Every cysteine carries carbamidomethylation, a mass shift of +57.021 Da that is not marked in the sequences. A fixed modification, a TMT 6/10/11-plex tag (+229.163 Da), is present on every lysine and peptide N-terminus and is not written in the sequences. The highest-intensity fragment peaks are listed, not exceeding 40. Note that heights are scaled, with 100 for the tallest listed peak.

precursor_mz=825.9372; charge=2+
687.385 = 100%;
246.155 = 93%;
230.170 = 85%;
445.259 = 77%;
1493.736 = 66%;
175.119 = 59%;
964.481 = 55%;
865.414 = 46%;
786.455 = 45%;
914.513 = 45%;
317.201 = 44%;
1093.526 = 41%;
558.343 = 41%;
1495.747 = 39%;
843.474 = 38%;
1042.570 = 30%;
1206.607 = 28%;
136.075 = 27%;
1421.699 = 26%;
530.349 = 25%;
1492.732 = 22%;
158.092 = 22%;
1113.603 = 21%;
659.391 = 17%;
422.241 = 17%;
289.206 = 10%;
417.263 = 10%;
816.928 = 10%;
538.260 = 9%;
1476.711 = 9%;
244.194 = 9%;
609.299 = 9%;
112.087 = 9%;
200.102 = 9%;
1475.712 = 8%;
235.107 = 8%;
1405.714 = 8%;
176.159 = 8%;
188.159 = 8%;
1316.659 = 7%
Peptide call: SQIEVGAQAYEAR
Assignment confidence: 99%
Modifications: only the fixed ones; Molecular formula: C68[13C]4H116N19[15N]O24; Calculated monoisotopic mass: 1649.8576 Da; Mass error: +1.4 ppm; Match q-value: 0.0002; Protein: IQ motif and ubiquitin-like domain-containing protein (CHLRE_12g502000v5, A0A2K3D359); Residues: 203-215; Precursor neutral mass: 1649.860 Da
Peak labels:
- imm R-NH3, 112.087
- imm Y, 136.075
- y1-NH3, 158.092
- y1, 175.119
- int. AQ, 200.102
- whole tag, 230.170
- int. AY, 235.107
- y2, 246.155
- a1, 289.206
- b1, 317.201
- a2, 417.263
- b2, 445.259
- a3, 530.349
- y4, 538.260
- b3, 558.343
- y5, 609.299
- a4, 659.391
- b4, 687.385
- b5, 786.455
- precursor-H2O²⁺, 816.928
- b6, 843.474
- y8, 865.414
- b7, 914.513
- y9, 964.481
- b8, 1042.570
- y10, 1093.526
- b9, 1113.603
- y11, 1206.607
- y12-H2O, 1316.659
- b11, 1405.714

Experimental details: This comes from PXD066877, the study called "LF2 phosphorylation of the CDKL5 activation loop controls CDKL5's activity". The origin of the sample is Chlamydomonas reinhardtii. Recorded for this sample: method: TMT 6-plex, Q Exactive Plus. The protease used was trypsin. Ions fragmented via HCD.